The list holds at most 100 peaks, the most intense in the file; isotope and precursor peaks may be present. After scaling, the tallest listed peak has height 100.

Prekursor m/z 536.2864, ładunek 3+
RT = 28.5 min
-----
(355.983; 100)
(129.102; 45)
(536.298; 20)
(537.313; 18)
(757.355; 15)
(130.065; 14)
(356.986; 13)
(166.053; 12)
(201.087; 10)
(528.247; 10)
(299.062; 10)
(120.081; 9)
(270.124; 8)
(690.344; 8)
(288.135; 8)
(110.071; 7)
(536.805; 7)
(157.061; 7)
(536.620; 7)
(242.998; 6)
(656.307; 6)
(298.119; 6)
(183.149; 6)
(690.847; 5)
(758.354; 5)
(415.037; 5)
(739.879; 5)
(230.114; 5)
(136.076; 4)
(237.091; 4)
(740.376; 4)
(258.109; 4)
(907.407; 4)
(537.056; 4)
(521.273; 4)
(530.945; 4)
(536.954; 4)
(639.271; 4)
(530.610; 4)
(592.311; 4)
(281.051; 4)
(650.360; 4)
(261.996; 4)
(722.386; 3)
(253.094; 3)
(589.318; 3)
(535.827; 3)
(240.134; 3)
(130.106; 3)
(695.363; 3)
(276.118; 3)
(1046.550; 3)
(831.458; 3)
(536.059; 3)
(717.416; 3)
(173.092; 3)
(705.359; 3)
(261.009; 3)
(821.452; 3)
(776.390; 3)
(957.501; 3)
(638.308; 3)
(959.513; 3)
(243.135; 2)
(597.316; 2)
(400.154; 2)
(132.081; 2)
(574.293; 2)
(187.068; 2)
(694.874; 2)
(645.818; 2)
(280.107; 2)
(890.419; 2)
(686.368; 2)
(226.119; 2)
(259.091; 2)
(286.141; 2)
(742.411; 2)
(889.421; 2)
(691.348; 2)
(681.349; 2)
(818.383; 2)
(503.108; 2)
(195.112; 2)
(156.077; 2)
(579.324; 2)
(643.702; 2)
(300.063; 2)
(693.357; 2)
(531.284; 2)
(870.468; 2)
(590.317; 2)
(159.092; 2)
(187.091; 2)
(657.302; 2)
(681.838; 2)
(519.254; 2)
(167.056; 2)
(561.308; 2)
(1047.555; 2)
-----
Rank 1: KVGEFSGANKEKLEA - 99%
Monoisotopic mass: 1605.8362 Da | Precursor mass error: +0.7 ppm | Explained intensity: 16% | Cleavages seen: 11 of 14 | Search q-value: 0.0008 | Organism: Homo sapiens | Measured neutral mass: 1605.837 Da
Fragment ions: 201.087 is y2-H2O, 120.081 is Imm-F, 690.344 is y13^2, 690.847 is y13^2 isotope, 739.879 is y14^2, 740.376 is y14^2 isotope, 530.945 is precursor-NH3^3 isotope, 530.610 is precursor-NH3^3, 589.318 is y5, 1046.550 is y10, 831.458 is y7, 717.416 is y6, 705.359 is b7, 776.390 is b8, 959.513 is y9, 597.316 is y11^2, 574.293 is b11^2, 694.874 is b13^2, 686.368 is b13-NH3^2, 691.348 is y13^2 2nd isotope, 531.284 is precursor-NH3^3 2nd isotope, 590.317 is y5 isotope, 681.838 is y13-NH3^2, 561.308 is b5, 1047.555 is y10 isotope

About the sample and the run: The study's record names Escherichia coli and Homo sapiens. Recorded for this sample: strain: A549; material: cells. These peptides were analyzed without prior protease digestion. The instrument was Orbitrap Exploris 480, and the fragmentation method was HCD.